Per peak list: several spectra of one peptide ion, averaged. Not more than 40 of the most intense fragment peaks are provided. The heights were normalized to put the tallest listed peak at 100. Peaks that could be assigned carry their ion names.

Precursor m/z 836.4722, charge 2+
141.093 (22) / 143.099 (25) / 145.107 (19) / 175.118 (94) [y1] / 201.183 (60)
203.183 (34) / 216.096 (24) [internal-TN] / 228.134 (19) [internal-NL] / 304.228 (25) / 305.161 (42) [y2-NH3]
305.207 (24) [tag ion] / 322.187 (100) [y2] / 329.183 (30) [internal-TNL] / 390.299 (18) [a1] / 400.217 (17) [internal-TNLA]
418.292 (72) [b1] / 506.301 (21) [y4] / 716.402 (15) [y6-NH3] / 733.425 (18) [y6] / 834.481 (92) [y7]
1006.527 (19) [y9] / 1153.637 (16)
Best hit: (itraq8)-ITFGDTNLAIFR, very strong
Modifications: an iTRAQ 8-plex tag on the N-terminus
Calculated monoisotopic mass: 1670.9299 Da
Residues the ladder does not order: T2-F3, G4-D5, N7-L8, A9-I10

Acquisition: Origin (species): Arabidopsis thaliana. The method of fragmentation was HCD.